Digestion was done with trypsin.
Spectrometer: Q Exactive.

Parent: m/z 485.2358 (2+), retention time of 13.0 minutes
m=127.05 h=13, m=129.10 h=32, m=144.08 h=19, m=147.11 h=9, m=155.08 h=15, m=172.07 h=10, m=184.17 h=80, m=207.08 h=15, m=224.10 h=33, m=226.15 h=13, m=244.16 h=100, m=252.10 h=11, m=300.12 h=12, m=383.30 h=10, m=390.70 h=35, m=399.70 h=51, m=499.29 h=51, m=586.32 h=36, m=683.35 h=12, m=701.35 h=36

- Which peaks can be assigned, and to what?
  129.10  y1-H2O
144.08  a2
147.11  y1
155.08  internal GP
172.07  b2
226.15  y2-H2O
244.16  y2
252.10  b3-NH3
300.12  internal PDS
390.70  y8-H2O(2+)
399.70  y8(2+)
499.29  y5
586.32  y6
701.35  y7

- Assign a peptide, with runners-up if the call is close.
  - NGPDSPGTPK (confidence 99%)

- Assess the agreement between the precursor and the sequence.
  Error in ppm: +0.7 (calculated m/z 485.2354).